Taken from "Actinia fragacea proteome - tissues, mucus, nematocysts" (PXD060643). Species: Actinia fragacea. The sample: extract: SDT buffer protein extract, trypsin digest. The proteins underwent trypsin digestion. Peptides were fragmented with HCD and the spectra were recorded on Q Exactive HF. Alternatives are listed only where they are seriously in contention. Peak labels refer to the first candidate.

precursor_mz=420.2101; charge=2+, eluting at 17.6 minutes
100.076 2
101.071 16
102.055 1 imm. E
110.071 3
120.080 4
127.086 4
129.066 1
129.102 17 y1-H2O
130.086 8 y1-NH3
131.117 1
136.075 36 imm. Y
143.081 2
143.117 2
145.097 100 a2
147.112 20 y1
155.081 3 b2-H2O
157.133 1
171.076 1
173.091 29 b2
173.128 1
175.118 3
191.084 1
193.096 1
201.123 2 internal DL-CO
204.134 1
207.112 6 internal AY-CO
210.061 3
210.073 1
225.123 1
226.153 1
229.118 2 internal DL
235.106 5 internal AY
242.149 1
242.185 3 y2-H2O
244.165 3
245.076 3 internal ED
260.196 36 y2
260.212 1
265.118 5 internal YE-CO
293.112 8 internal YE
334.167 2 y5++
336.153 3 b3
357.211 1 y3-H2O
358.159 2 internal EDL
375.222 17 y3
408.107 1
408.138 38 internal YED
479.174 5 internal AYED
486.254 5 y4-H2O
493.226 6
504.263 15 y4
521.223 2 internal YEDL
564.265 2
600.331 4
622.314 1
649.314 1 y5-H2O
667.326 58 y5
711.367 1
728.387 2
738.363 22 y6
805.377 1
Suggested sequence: TAYEDLK 0.99
Modifications: none | Calculated monoisotopic mass: 838.4072 Da | Matched intensity: 86% | Bond coverage: 6 of 6 | Order taken from the database: none